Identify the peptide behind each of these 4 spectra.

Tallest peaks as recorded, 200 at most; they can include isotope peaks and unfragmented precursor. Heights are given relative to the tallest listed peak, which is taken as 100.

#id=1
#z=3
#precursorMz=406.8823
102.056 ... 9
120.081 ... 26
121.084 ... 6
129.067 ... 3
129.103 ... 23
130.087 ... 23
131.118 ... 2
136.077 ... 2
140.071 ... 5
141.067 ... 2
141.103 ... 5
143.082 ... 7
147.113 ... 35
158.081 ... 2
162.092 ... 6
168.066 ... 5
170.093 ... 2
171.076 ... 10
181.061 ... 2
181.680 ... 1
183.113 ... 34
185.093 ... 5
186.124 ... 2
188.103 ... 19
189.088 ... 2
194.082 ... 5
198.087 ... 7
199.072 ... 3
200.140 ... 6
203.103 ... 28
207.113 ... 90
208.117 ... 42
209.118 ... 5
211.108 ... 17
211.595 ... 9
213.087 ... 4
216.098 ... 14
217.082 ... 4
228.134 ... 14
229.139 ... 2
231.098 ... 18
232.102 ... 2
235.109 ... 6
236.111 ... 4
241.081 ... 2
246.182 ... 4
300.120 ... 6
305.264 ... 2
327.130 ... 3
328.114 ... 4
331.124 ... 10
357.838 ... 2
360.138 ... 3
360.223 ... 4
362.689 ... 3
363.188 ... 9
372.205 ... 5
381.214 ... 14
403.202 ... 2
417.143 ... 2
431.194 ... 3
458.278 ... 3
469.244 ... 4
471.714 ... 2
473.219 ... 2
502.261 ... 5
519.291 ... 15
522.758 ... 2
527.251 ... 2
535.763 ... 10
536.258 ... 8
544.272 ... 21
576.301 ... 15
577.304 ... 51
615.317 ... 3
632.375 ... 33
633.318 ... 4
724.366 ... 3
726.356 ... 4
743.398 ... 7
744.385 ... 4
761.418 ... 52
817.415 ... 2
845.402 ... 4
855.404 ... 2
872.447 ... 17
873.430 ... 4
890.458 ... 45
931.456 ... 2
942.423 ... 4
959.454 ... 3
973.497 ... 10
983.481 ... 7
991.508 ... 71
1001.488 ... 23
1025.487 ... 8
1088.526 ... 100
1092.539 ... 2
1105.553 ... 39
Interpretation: LNTEEIRSEK
Est. probability: 0.99
Formula: C50H87N15O20
Calculated mass: 1217.6252 Da
From protein: Glucose-6-phosphate 1-dehydrogenase (zwf, P54547)
Organism: Bacillus subtilis
Peak annotations:
102.056 imm E
129.103 y1-H2O
130.087 y1-NH3
147.113 y1
188.103 internal NT-CO
189.088 internal SE-CO
198.087 internal NT-H2O
199.072 internal SE-H2O
200.140 a2
203.103 internal TE-CO
211.108 b2-NH3
213.087 internal TE-H2O
216.098 internal NT
217.082 internal SE
228.134 b2
229.139 b2 isotope
231.098 internal TE
232.102 internal TE isotope
363.188 y3
372.205 y6-H2O++
381.214 y6++
502.261 y4-NH3
519.291 y4
544.272 y9-H2O++
632.375 y5
743.398 y6-H2O
744.385 y6-NH3
761.418 y6
872.447 y7-H2O
873.430 y7-NH3
890.458 y7
973.497 y8-H2O
991.508 y8
1088.526 y9-NH3
1105.553 y9

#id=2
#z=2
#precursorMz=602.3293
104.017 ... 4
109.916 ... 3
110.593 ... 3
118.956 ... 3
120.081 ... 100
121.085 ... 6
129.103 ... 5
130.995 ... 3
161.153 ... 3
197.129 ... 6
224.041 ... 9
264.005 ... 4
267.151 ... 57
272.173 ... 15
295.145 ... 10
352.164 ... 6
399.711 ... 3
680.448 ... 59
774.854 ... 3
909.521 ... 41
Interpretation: FFGGDPVLVPR
Est. probability: 0.90
Formula: C58H86N14O14
Calculated mass: 1202.6448 Da
From protein: Glucosamine-6-phosphate deaminase 2 (gamA, O31458)
Organism: Bacillus subtilis
Peak annotations:
120.081 imm F
121.085 imm F isotope
197.129 internal PV
267.151 a2
272.173 y2
295.145 b2
352.164 b3
680.448 y6
909.521 y9

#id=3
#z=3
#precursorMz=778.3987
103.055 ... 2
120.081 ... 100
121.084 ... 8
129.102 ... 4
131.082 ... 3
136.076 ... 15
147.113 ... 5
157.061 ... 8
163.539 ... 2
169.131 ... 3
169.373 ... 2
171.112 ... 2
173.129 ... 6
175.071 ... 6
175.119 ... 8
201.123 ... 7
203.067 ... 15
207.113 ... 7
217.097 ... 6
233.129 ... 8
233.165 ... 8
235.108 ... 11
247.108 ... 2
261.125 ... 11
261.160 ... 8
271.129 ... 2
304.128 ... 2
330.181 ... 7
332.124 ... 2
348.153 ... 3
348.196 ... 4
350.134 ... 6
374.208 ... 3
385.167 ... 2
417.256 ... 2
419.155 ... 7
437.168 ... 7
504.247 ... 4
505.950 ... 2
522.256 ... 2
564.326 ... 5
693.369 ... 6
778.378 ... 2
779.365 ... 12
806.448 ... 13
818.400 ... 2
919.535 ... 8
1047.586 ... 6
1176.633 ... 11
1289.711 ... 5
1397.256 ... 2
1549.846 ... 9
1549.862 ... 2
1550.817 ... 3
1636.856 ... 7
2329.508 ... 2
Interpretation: SDFSLFSPYLEQLIEFNKR
Est. probability: 0.99
Formula: C109H161N25O32
Calculated mass: 2332.1739 Da
From protein: Carboxypeptidase 1 (ypwA, P50848)
Organism: Bacillus subtilis
Peak annotations:
120.081 imm F
121.084 imm F isotope
136.076 imm Y
173.129 internal SL-CO
175.071 a2
175.119 y1
201.123 internal SL
203.067 b2
207.113 internal FS-CO
217.097 internal FS-H2O
233.129 internal PY-CO
233.165 internal LF-CO
235.108 internal FS
261.125 internal PY
261.160 internal LF
332.124 b3-H2O
348.153 internal SPY
350.134 b3
374.208 internal PYL
417.256 y3
419.155 b4-H2O
437.168 b4
504.247 internal IEFN
564.326 y4
693.369 y5
806.448 y6
919.535 y7
1047.586 y8
1176.633 y9
1289.711 y10
1549.846 y12
1636.856 y13

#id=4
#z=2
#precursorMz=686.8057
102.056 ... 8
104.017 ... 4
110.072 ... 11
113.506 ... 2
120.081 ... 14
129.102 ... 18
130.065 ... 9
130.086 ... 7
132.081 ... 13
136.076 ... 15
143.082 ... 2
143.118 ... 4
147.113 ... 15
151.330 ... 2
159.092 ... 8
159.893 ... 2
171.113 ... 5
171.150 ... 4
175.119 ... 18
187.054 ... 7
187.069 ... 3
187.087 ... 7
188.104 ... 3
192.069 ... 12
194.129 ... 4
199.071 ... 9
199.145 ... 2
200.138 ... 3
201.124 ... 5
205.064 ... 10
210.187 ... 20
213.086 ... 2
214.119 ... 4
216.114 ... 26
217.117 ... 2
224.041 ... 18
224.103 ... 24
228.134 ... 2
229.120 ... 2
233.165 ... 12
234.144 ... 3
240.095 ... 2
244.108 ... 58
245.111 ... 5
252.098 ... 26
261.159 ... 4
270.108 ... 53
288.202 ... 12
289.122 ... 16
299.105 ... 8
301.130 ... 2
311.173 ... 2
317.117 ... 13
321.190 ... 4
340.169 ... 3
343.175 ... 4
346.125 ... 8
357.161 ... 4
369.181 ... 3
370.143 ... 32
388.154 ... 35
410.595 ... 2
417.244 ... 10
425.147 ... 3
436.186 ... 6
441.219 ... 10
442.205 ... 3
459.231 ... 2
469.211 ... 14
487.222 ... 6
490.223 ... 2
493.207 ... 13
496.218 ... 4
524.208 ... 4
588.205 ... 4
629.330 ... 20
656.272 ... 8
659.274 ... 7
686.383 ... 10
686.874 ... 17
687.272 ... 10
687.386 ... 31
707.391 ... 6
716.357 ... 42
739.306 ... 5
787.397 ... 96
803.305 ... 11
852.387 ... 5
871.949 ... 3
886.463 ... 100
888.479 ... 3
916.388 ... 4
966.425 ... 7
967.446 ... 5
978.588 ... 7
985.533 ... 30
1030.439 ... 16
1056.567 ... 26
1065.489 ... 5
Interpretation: GWVNIM[+15.9949]YGC[+71.0371]DK
Est. probability: 0.90
From protein: tRNA-2-methylthio-N(6)-dimethylallyladenosine synthase (miaB, O31778)
Organism: Bacillus subtilis
Peak annotations:
129.102 y1-H2O
130.086 y1-NH3
136.076 imm Y
147.113 y1
159.092 imm W
216.114 a2
217.117 a2 isotope
244.108 b2
245.111 b2 isotope
343.175 b3
436.186 y3
493.207 y4
656.272 y5
739.306 y6-CH4SO
803.305 y6
852.387 y7-CH4SO
916.388 y7
1030.439 y8

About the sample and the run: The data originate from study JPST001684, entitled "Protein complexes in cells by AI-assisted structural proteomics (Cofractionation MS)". Material from Bacillus subtilis subsp. subtilis str. 168 was analysed. Digestion was done with trypsin. These spectra were measured on Q Exactive.